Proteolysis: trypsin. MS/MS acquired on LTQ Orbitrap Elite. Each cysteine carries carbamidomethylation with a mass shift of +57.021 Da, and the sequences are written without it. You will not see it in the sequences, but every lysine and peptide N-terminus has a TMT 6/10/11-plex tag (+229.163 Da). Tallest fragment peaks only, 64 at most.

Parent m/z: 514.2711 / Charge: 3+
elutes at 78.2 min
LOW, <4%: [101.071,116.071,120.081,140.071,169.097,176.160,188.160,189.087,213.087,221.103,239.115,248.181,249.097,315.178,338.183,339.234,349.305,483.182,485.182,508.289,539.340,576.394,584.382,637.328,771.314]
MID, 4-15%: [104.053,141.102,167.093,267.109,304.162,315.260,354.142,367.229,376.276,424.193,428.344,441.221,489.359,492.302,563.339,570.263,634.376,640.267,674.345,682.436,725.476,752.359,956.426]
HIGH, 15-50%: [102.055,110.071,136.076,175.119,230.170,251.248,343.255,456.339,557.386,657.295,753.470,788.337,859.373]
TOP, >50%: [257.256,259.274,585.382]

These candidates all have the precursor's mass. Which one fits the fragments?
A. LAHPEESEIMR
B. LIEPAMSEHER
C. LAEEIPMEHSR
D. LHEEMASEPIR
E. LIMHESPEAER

The peptide is LIEPAMSEHER (B).

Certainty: 99%
Labelled peaks:
* 102.055 = imm. E
* 104.053 = imm. M
* 110.071 = imm. H
* 141.102 = internal PA-28
* 169.097 = internal PA
* 175.119 = y1
* 230.170 = whole tag
* 239.115 = internal EH-28
* 249.097 = internal EH-18
* 267.109 = internal EH
* 304.162 = y2
* 315.260 = a1
* 343.255 = b1
* 354.142 = internal SEH
* 424.193 = y3-17
* 428.344 = a2
* 441.221 = y3
* 456.339 = b2
* 483.182 = internal SEHE
* 485.182 = internal MSEH
* 557.386 = a3
* 570.263 = y4
* 585.382 = b3
* 640.267 = y5-17
* 657.295 = y5
* 682.436 = b4
* 725.476 = a5
* 753.470 = b5
* 771.314 = y6-17
* 788.337 = y6
* 859.373 = y7
* 956.426 = y8